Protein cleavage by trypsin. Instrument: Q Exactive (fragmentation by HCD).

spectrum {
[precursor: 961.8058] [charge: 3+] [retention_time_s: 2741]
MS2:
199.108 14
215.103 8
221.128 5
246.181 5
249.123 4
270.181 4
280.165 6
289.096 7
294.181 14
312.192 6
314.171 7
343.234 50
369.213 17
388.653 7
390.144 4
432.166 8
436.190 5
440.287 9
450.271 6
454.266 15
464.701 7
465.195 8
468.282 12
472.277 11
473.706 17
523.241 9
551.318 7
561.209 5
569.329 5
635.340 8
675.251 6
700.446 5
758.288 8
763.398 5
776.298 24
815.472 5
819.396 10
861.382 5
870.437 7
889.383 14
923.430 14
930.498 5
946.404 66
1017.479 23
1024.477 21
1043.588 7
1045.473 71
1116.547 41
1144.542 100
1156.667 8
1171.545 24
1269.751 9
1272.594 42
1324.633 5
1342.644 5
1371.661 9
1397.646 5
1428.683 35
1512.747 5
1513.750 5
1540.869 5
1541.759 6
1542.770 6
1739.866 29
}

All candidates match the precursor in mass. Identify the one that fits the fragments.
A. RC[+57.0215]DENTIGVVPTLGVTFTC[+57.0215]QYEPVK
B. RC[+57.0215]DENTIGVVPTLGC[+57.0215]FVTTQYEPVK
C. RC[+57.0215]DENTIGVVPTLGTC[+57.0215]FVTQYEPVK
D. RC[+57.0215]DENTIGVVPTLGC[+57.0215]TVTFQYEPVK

A
Tally of matched b and y ions: 27 for A, 23 for B, 23 for C and 23 for D.

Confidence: firm
Peaks accounted for: 199.108 -> internal PT, 221.128 -> internal TF-CO, 246.181 -> y2, 249.123 -> internal TF, 270.181 -> internal IGV, 289.096 -> internal C[+57.0215]Q, 294.181 -> internal PTL-H2O, 312.192 -> internal PTL, 343.234 -> y3, 369.213 -> internal PTLG, 388.653 -> b6(2+), 390.144 -> internal TC[+57.0215]Q, 432.166 -> b3, 436.190 -> b7-H2O(2+), 454.266 -> y4-H2O, 464.701 -> b8-H2O(2+), 465.195 -> b8-NH3(2+), 468.282 -> internal PTLGV, 472.277 -> y4, 473.706 -> b8(2+), 523.241 -> b9(2+), 561.209 -> b4, 569.329 -> internal PTLGVT, 635.340 -> y5, 675.251 -> b5, 758.288 -> b6-H2O, 763.398 -> y6, 776.298 -> b6, 870.437 -> y15(2+), 889.383 -> b7, 923.430 -> y7, 946.404 -> b8, 1017.479 -> a9, 1024.477 -> y8, 1045.473 -> b9, 1116.547 -> a10, 1144.542 -> b10, 1171.545 -> y9, 1272.594 -> y10, 1324.633 -> b12-H2O, 1342.644 -> b12, 1371.661 -> y11, 1428.683 -> y12, 1512.747 -> b14, 1513.750 -> b14 isotope, 1541.759 -> y13, 1542.770 -> y13 isotope, 1739.866 -> y15